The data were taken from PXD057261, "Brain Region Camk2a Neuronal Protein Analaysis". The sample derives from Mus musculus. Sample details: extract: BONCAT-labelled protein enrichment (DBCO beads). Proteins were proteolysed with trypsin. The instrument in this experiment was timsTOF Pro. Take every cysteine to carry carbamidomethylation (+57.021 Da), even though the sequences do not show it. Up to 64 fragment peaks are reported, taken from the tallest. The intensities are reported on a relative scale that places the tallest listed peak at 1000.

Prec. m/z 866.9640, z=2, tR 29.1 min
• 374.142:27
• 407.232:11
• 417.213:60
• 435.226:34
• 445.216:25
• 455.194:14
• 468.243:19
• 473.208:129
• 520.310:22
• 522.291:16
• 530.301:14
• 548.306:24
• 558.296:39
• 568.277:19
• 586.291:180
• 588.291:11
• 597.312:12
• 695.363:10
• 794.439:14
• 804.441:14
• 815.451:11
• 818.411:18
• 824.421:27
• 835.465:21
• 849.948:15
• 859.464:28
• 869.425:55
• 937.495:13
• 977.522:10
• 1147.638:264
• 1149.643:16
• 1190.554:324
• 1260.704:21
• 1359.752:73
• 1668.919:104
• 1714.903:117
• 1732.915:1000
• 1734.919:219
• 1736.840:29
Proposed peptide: M[Oxidation]PEVIPILEVQFSSK
How sure: 99%
Chemical formula: C79H129N17O24S
Monoisotopic mass: 1731.9117 Da
Precursor error: +1.0 ppm
Bonds covered: 7 of 14
Neutral mass: 1731.913 Da
Explained peaks: 468.243 = y4 | 695.363 = y6 | 824.421 = y7 | 937.495 = y8 | 1147.638 = y10 | 1260.704 = y11 | 374.142 = b3 | 473.208 = b4 | 586.291 = b5 | 455.194 = b4-18 | 522.291 = b5-64 | 568.277 = b5-18 | 558.296 = a5 | 1732.915 = precursor